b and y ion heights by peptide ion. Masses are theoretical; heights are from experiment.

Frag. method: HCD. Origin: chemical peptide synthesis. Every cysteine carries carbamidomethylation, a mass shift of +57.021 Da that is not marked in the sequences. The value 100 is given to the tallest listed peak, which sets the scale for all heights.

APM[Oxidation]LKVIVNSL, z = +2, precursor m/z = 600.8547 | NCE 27
132.1019|39 = y1
169.0972|21 = b2
219.1339|100 = y2
333.1768|32 = y3
432.2453|18 = y4
434.7699|7 = b8²⁺
491.7914|21 = b9²⁺
535.3074|43 = b10²⁺
545.3293|7 = y5
565.3361|71 = y10²⁺
656.3800|25 = b6
769.4641|57 = b7
772.4927|18 = y7
868.5325|75 = b8
885.5768|14 = y8
982.5754|46 = b9
1032.6122|21 = y9
1069.6074|11 = b10

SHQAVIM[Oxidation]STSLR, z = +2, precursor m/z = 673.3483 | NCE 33
175.1190|7 = y1
225.0982|100 = b2
288.2030|1 = y2
353.1568|32 = b3
375.2350|1 = y3
424.1939|18 = b4
476.2827|2 = y4
523.2623|12 = b5
563.3148|7 = y5
629.8323|8 = y11²⁺
636.3464|4 = b6
710.3502|8 = y6
823.4342|16 = y7
922.5026|10 = y8
993.5397|22 = y9
1121.5983|26 = y10

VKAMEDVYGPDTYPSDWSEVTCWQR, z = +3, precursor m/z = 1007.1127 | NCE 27
175.1190|21 = y1
228.1707|8 = b2
303.1775|15 = y2
489.2568|20 = y3
626.2824|10 = y9²⁺
649.2875|28 = y4
653.8029|8 = b12²⁺
750.3351|73 = y5
773.3862|31 = b7
775.8383|78 = y12²⁺
849.4036|41 = y6
857.3699|14 = y13²⁺
936.4495|27 = b8
978.4462|40 = y7
993.4710|24 = b9
1013.9336|9 = y16²⁺
1065.4781|73 = y8
1205.5507|8 = b11
1251.5575|26 = y9
1306.5984|11 = b12
1366.5845|22 = y10
1453.6165|17 = y11
1469.6617|40 = b13
1550.6693|100 = y12
1713.7325|8 = y13
1768.7734|8 = b16

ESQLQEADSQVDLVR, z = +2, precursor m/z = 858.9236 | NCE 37
175.1190|63 = y1
217.0819|4 = b2
274.1874|39 = y2
345.1405|45 = b3
387.2714|100 = y3
458.2245|11 = b4
502.2984|32 = y4
586.2831|3 = b5
601.3668|20 = y5
729.4254|12 = y6
816.4574|93 = y7
931.4843|43 = y8
1002.5214|66 = y9
1131.5641|70 = y10
1259.6227|39 = y11
1372.7067|22 = y12

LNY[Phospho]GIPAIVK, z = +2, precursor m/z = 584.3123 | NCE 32
147.1128|17 = y1
228.1343|23 = b2
246.1812|23 = y2
359.2653|10 = y3
430.3024|4 = y4
471.1639|16 = b3
527.3552|100 = y5
527.7703|22 = y9²⁺
528.1854|30 = b4
640.4392|6 = y6
641.2695|15 = b5
697.4607|34 = y7
809.3593|16 = b7
922.4434|6 = b8
940.4904|46 = y8
1021.5118|2 = b9
1054.5333|19 = y9

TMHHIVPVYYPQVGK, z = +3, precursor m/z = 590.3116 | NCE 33
147.1128|3 = y1
204.1343|7 = y2
264.6606|5 = y5²⁺
303.2027|18 = y3
310.6523|5 = b5²⁺
346.1923|13 = y6²⁺
360.1865|21 = b6²⁺
370.1544|16 = b3
408.7129|19 = b7²⁺
431.2613|4 = y4
458.2471|3 = b8²⁺
507.2133|46 = b4
525.7845|8 = y9²⁺
528.3140|100 = y5
539.7787|1 = b9²⁺
620.2973|46 = b5
621.3104|11 = b10²⁺
691.3774|30 = y6
719.3657|53 = b6
854.4407|39 = y7
915.4869|10 = b8
953.5091|9 = y8
1050.5619|15 = y9
1078.5503|5 = b9

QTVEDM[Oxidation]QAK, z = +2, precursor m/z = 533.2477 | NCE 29
147.1128|47 = y1
218.1499|9 = y2
230.1135|19 = b2
329.1819|8 = b3
346.2085|6 = y3
369.1603|5 = y6²⁺
418.6945|19 = y7²⁺
493.2439|31 = y4
608.2708|56 = y5
720.2869|7 = b6
737.3134|100 = y6
836.3818|58 = y7
937.4295|17 = y8

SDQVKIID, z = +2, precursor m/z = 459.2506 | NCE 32
134.0448|100 = y1
203.0663|34 = b2
247.1288|35 = y2
331.1248|31 = b3
360.2129|2 = y3
430.1932|30 = b4
488.3079|44 = y4
558.2882|11 = b5
587.3763|27 = y5
671.3723|60 = b6
715.4349|4 = y6
784.4564|5 = b7

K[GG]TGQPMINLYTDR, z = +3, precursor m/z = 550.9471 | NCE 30
175.1190|19 = y1
265.1401|6 = b4²⁺
290.1459|3 = y2
313.6665|45 = b5²⁺
379.1867|9 = b6²⁺
391.1936|27 = y3
435.7287|5 = b7²⁺
492.7502|4 = b8²⁺
529.2729|88 = b4
549.2922|4 = b9²⁺
554.2569|84 = y4
561.7842|7 = y9²⁺
626.3256|15 = b5
667.3409|38 = y5
757.3661|61 = b6
781.3839|100 = y6
870.4502|9 = b7
894.4680|41 = y7
984.4931|13 = b8
1025.5084|5 = y8

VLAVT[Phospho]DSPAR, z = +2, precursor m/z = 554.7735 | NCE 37
175.1190|24 = y1
213.1598|77 = b2
246.1561|2 = y2
284.1969|33 = b3
343.2088|19 = y3
383.2653|1 = b4
430.2408|100 = y4
448.6973|2 = y8²⁺
545.2678|30 = y5
726.2818|8 = y6
825.3502|3 = y7
896.3873|15 = y8
1009.4714|2 = y9

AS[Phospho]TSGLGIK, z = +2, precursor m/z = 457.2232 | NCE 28
147.1128|33 = y1
239.0428|12 = b2
244.1656|5 = y5²⁺
260.1969|8 = y2
287.6816|4 = y6²⁺
317.2183|22 = y3
430.3024|9 = y4
487.3239|43 = y5
574.3559|100 = y6
675.4036|34 = y7
842.4019|9 = y8

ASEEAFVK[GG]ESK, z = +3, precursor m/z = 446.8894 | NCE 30
147.1128|11 = y1
159.0764|25 = b2
234.1448|32 = y2
288.1190|3 = b3
303.1663|3 = y4²⁺
352.7005|9 = y5²⁺
363.1874|25 = y3
417.1616|19 = b4
426.2347|10 = y6²⁺
461.7533|4 = y7²⁺
488.1987|12 = b5
526.2745|3 = y8²⁺
590.7958|1 = y9²⁺
605.3253|100 = y4
634.3119|3 = y10²⁺
635.2672|5 = b6
704.3937|48 = y5
851.4622|29 = y6
922.4993|22 = y7
1051.5419|10 = y8

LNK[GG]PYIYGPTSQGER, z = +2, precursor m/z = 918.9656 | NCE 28
175.1190|3 = y1
228.1343|3 = b2
361.1830|3 = y3
470.2722|71 = b3
489.2416|2 = y4
576.2736|2 = y5
684.3331|6 = y12²⁺
730.3882|4 = b5
774.3741|10 = y7
805.4021|29 = y13²⁺
831.3955|42 = y8
843.4723|10 = b6
862.4235|7 = y14²⁺
994.4589|49 = y9
1006.5356|8 = b7
1063.5571|2 = b8
1107.5430|12 = y10
1270.6062|8 = y11
1367.6591|100 = y12
1609.7969|1 = y13